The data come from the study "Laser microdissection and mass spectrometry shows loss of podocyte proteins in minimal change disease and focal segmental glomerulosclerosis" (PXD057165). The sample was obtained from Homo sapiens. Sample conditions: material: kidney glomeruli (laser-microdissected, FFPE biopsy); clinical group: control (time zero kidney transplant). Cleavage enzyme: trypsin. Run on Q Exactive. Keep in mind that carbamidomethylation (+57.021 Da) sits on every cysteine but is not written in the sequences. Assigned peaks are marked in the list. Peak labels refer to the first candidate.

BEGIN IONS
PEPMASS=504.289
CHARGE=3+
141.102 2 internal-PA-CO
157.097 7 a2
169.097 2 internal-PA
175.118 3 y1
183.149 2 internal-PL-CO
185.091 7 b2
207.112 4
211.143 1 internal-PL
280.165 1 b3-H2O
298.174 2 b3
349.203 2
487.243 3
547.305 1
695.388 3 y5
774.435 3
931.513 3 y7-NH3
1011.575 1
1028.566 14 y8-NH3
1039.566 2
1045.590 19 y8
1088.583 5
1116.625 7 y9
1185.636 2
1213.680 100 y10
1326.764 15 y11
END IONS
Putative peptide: SPLPAPPRPFLYR
P(correct): 99%
Modifications: none
Intensity explained: 89%
Protein: Isoform 2 of Synaptopodin (SYNPO, Q8N3V7-2)
Protein's organism: Homo sapiens
Order taken from the database: S1-P2, P6-R8, P9-Y12